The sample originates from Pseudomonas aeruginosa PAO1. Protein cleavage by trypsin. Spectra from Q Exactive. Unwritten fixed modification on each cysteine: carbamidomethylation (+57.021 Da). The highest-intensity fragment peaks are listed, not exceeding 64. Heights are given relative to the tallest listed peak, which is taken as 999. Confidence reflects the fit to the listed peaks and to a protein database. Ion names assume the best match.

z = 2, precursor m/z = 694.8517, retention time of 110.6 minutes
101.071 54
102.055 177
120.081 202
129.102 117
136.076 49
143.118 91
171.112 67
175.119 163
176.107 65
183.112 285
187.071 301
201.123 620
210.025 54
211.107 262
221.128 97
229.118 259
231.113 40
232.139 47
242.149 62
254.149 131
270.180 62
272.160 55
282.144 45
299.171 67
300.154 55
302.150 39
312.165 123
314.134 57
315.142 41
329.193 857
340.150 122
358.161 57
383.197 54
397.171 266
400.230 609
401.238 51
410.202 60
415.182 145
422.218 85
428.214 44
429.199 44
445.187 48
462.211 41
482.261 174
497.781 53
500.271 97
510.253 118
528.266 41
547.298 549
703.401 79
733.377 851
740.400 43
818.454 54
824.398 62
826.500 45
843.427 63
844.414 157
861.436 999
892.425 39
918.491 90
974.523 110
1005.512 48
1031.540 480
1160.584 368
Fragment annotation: y1 = 175.119; y2 = 232.139; y3 = 329.193; y4 = 400.230; y5 = 547.298; y6 = 733.377; y7 = 861.436; y8 = 974.523; y9 = 1031.540; y10 = 1160.584; b2 = 229.118; b3 = 358.161; b4 = 415.182; b5 = 528.266; y3-NH3 = 312.165; y7-NH3 = 844.414; b2-H2O = 211.107; b3-H2O = 340.150; b4-H2O = 397.171; b5-H2O = 510.253; b7-H2O = 824.398; a1 = 102.055; a2 = 201.123; a5 = 500.271; int. GI-CO = 143.118; int. GI = 171.112; int. EG = 187.071; int. IQ = 242.149; int. EGI-H2O = 282.144; int. GIQ = 299.171; int. EGI = 300.154; int. QW = 315.142; int. EGIQ = 428.214; int. QWF = 462.211; immonium Q = 101.071; immonium F = 120.081
Proposed peptide: EVEGIQWFAPGR (very strong)
Chemical formula: C64H93N17O18; Monoisotopic mass: 1387.6884 Da; Error: +0.3 ppm; Bond coverage: 10 of 11; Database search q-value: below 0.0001; Source protein: PvdP (pvdP, Q9I188); Taxon: Pseudomonas aeruginosa; Neutral mass: 1387.689 Da; Order not shown by the fragments: E1-V2